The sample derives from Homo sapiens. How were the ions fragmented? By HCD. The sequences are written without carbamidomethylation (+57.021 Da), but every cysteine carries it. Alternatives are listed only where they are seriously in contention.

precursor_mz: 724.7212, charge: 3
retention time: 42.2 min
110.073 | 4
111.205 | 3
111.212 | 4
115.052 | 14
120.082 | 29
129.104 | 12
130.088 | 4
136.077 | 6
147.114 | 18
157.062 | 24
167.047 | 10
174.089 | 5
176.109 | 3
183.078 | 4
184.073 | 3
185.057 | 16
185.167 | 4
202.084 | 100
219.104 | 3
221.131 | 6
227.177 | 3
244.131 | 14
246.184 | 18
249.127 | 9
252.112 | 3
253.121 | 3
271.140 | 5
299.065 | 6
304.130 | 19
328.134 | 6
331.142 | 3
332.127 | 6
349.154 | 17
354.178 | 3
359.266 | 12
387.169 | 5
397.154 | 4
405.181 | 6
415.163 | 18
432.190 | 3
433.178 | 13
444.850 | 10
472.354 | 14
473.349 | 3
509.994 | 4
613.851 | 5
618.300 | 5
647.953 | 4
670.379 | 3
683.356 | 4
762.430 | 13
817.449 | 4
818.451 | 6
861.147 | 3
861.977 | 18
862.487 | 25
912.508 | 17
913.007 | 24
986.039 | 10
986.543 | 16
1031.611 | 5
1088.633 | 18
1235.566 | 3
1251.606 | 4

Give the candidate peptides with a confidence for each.
SNFTAQALNHGTETEVLLVK
Est. probability: 99%

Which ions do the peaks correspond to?
* 147.114 = y1 +K
* 246.184 = y2 +V
* 359.266 = y3 +L
* 472.354 = y4 +L
* 1031.611 = y9
* 1088.633 = y10 +G
* 670.379 = y12^2+ +NH
* 762.430 = y14^2+ +AL
* 861.977 = y16^2+ +AQ
* 912.508 = y17^2+ +T
* 986.039 = y18^2+ +F
* 202.084 = b2 +SN
* 349.154 = b3 +F
* 129.104 = y1-H2O
* 130.088 = y1-NH3
* 817.449 = y15-H2O^2+
* 184.073 = b2-H2O
* 185.057 = b2-NH3
* 331.142 = b3-H2O
* 332.127 = b3-NH3
* 432.190 = b4-H2O
* 433.178 = b4-NH3
* 174.089 = a2
* 221.131 = int FT-CO
* 227.177 = int LL
* 249.127 = int FT
* 252.112 = int NH
* 271.140 = int AQA
* 110.073 = immonium H
* 120.082 = immonium F
* 913.007 = y17^2+ M+1
* 986.543 = y18^2+ M+1

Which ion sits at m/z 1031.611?
The ion observed at m/z 1031.611 is y9. It represents the last 9 residues (TETEVLLVK), charge 1+.

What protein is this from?
Tripartite motif-containing protein 2 (TRIM2, Q9C040), residues 255 to 274.

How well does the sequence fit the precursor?
The theoretical m/z is 724.7147, which gives an error of +9.0 ppm.

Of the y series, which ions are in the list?
y1, y2, y3, y4, y9, y10, y12, y14, y16, y17 and y18.